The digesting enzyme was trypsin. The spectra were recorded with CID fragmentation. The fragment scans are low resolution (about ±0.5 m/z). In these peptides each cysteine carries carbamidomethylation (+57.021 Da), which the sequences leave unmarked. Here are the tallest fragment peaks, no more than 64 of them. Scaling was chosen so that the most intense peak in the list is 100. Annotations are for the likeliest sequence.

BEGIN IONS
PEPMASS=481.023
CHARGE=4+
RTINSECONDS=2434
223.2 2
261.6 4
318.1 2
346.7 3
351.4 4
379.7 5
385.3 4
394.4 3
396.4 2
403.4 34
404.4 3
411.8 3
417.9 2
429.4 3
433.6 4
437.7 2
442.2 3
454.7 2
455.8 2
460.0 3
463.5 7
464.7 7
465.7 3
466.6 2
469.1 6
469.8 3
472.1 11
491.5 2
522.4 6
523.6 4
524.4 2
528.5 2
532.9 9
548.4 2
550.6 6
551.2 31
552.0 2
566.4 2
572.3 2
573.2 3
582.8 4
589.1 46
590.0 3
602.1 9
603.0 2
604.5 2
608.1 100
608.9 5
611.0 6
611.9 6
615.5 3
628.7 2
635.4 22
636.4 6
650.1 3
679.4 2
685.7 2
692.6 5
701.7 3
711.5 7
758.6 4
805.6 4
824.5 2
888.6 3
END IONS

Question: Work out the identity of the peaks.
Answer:
mz,ion
604.5,y5+
758.6,y7+
551.2,y15+++
589.1,y16+++
608.1,y17+++
532.9,b10++
635.4,a6+
602.1,b12-H2O++ or y17-H2O+++

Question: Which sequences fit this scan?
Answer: VGNPR[Label:13C(6)15N(4)]EDGTQVGPIISK[Label:13C(6)15N(2)]K[Label:13C(6)15N(2)] - 0.99

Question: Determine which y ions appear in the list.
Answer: y5, y7, y15, y16 and y17.

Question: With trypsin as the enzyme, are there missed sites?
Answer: There are none.

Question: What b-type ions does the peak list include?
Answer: b10.